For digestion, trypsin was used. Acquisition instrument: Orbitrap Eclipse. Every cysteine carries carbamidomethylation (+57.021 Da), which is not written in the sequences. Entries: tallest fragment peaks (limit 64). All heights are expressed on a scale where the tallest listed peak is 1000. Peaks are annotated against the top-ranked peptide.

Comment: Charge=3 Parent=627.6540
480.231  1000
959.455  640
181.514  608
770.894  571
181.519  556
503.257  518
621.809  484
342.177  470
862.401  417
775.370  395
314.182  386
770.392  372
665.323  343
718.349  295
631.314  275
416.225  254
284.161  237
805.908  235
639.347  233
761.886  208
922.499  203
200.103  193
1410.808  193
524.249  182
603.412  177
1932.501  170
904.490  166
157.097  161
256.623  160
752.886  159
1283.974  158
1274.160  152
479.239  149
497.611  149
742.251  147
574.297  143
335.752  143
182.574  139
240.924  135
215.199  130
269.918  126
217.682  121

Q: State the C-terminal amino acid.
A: R = arginine.

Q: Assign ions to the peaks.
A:
| m/z | ion |
|---|---|
| 416.225 | y4+ |
| 503.257 | y5+ |
| 574.297 | y6+ |
| 631.314 | y7+ |
| 718.349 | y8+ |
| 775.370 | y9+ |
| 862.401 | y10+ |
| 959.455 | y11+ |
| 480.231 | y11++ |
| 621.809 | y14++ |
| 665.323 | y15++ |
| 770.392 | y17++ |
| 805.908 | y18++ |
| 200.103 | b3+ |
| 342.177 | b5+ |
| 639.347 | b8+ |
| 922.499 | b11+ |
| 761.886 | y17-NH3++ |
| 904.490 | b11-H2O+ |
| 314.182 | a5+ |
| 284.161 | int. SPV |
| 770.894 | y17++ isotope |

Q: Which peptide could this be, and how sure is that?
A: AGAAAPLSPVSPSGSGASPSGR
How sure: firm

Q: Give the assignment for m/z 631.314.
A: The m/z 631.314 peak is y7+, meaning the last 7 residues (GASPSGR), charge 1+.

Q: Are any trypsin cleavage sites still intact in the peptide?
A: Missed sites: 0.